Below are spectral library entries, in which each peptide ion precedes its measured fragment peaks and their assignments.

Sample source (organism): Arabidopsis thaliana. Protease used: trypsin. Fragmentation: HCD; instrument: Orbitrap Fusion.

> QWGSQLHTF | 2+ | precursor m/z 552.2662
84.045 24 imm Q-17
86.097 29 imm L/I
86.949 8
92.768 9
95.215 9
101.072 17 a1
110.073 83 imm H
117.067 13
120.082 15 imm F
130.067 62
132.082 17
159.094 13 imm W
166.088 9 y1
181.618 19
181.636 26
185.165 15
187.090 21
211.122 10 internal HT-28
239.116 16 internal HT
251.155 30 internal LH
267.138 19 y2
269.144 36
270.128 100
273.124 9 internal GSQ
280.112 11
287.154 32 a2
297.137 22 b2-18
298.123 46 b2-17
340.255 9
377.684 10
386.191 43 y7-18^2
396.210 30
404.198 51 y3
410.204 36 b7-18^2
424.167 10
437.728 10
438.717 11
458.306 13
460.730 30 b8-18^2
466.248 10 internal SQLH
495.274 20
499.276 16 y4-18
509.981 9
517.283 19 y4
523.269 27
525.458 9
534.265 68
543.271 36 precursor-18^2
569.257 32 b5-18
624.317 27
627.321 10 y5-18
645.340 17 y5
654.352 19
682.343 49 b6-18
732.368 13 y6
771.395 30 y7-18
789.401 61 y7
791.396 11
793.919 10
819.405 15 b7-18
Assignment confidence: firm

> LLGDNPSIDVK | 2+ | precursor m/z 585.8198
86.091 4
86.096 52 imm L/I
104.938 3
129.102 5 y1-18
130.086 4 y1-17
143.118 4
147.113 14 y1
159.091 5
171.149 18
181.629 8
183.112 5 internal SI-18
185.165 20
199.147 5
199.180 95 a2
201.124 6 internal SI
203.121 4
210.524 3
213.159 20
227.175 29 b2
237.949 4
246.181 19 y2
265.304 3
280.745 3
284.197 4 b3
286.138 3 internal LGD
287.098 8 internal GDN
294.180 3
298.180 3
314.171 10
355.160 3
361.208 9 y3
400.180 4 internal LGDN
413.204 14 internal PSID
417.798 3
436.155 4
468.245 5
474.293 5 y4
496.226 4
512.276 3
527.248 4
529.281 4 y10^2
532.221 5
553.722 5
561.322 6 y5
627.188 6
631.284 10
632.297 7
640.371 4 y6-18
658.375 46 y6
699.281 5
744.366 8
747.322 17
772.418 22 y7
798.363 5
846.388 15
857.461 5
887.445 9 y8
908.475 5
926.448 4 y9-18
944.463 100 y9
959.473 20
972.477 11
1029.782 3
1057.550 14 y10
Assignment confidence: firm

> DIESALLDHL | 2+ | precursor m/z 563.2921
84.045 3 imm E-18
86.097 19 imm L/I
99.717 1
102.056 4 imm E
110.073 5 imm H
114.661 1
118.123 1
120.082 7
132.104 5 y1
141.104 2
143.120 2
156.078 2
156.104 4
181.633 8
183.113 3
189.126 3
201.093 3
201.103 4
201.126 100 a2
229.122 20 b2
251.151 2
253.096 5 internal DH
255.997 2
266.154 2
269.165 22 y2
305.160 1
340.156 2 b3-18
342.208 2 internal LLD
352.231 3
355.200 2
358.167 4 b3
366.184 6 y3-18
369.184 2
383.196 2
384.194 18 y3
401.209 2 internal IESA
424.223 2
427.187 3 b4-18
451.278 2
479.270 5 y4-18
497.280 13 y4
498.220 2
519.500 2
609.342 2
610.365 13 y5
637.340 4
681.406 8 y6
704.336 1
738.387 3
748.382 2
750.427 3 y7-18
766.385 4
768.438 19 y7
861.457 3
865.388 2
879.472 9 y8-18
897.483 20 y8
Assignment confidence: firm